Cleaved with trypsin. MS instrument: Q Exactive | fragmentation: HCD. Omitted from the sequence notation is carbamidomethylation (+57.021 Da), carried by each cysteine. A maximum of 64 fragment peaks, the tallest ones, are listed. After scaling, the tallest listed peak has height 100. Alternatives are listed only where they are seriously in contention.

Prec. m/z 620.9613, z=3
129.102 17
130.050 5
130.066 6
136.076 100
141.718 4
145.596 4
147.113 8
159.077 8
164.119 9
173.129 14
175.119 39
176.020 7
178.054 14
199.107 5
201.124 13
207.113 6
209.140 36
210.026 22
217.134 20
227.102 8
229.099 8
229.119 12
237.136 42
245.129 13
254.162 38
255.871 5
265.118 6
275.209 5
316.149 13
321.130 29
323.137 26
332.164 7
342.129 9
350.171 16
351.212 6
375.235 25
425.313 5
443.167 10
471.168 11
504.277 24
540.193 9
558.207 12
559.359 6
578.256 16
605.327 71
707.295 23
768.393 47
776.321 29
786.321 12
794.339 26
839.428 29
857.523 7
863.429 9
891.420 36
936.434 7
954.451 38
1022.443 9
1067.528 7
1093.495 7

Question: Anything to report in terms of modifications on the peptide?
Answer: No reportable modification.

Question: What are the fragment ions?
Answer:
136.076  immonium Y
173.129  int. SL-CO
175.119  y1
199.107  int. PE-CO
201.124  int. SL
209.140  a2
227.102  int. PE
229.119  int. LD
237.136  b2
265.118  int. YT
316.149  int. SLD
342.129  int. PED
375.235  y3
504.277  y4
558.207  int. PEDES
578.256  b5
605.327  y5
707.295  b6
768.393  y6
776.321  b7-H2O
794.339  b7
839.428  y7
936.434  y8-H2O
954.451  y8
1022.443  b9
1067.528  y9
1093.495  b10

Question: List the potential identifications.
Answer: HVPEDESLDAYTESLR
Confidence in the match: 99%